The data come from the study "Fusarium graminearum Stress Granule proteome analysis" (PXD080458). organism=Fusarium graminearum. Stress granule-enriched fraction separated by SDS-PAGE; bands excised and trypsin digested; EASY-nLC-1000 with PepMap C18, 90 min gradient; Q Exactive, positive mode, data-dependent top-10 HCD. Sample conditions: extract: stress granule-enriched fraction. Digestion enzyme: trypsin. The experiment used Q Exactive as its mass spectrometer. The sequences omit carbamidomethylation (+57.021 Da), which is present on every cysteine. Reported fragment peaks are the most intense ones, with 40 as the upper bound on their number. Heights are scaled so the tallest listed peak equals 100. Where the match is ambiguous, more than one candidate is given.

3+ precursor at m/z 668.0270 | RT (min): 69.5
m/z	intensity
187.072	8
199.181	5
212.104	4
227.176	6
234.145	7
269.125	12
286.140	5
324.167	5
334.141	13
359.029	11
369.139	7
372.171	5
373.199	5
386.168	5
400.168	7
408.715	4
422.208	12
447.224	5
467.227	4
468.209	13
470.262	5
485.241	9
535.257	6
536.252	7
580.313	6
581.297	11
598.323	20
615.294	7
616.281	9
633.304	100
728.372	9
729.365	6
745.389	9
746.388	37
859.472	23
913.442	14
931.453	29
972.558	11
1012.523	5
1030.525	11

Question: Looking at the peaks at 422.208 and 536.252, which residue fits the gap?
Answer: Taking the difference yields 114.044, in agreement with asparagine (N), residue mass 114.043.

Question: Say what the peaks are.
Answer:
187.07 → GE internal
199.18 → LL-CO internal
212.10 → PN internal
227.18 → LL internal
234.15 → y2
269.13 → PNG internal
286.14 → GEV internal
334.14 → FAD internal
369.14 → b4-NH3
386.17 → b4
400.17 → PNGM internal
422.21 → y4
447.22 → LFAD internal
467.23 → b5-H2O
468.21 → b5-NH3
485.24 → b5
536.25 → y5
580.31 → b6-H2O
581.30 → b6-NH3
598.32 → b6
615.29 → y6-H2O
616.28 → y6-NH3
633.30 → y6
729.37 → y7-NH3
745.39 → b7
746.39 → y7
859.47 → y8
913.44 → b9-H2O
931.45 → b9
972.56 → y9
1030.53 → b10

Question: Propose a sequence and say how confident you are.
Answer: QAGEVLFADVLLLPNGMSK
Reliability: 99%

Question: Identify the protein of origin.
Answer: RRM domain-containing protein (FG09840.1, A0A098DNI4, Gibberella zeae), residues 125 to 143; the same sequence is also encoded elsewhere (other genes: 1).

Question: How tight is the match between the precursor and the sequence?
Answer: Calculated m/z: 668.0274; error: -0.7 ppm.

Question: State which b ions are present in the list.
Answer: b4, b5, b6, b7, b9 and b10.

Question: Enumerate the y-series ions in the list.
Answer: y2, y4, y5, y6, y7, y8 and y9.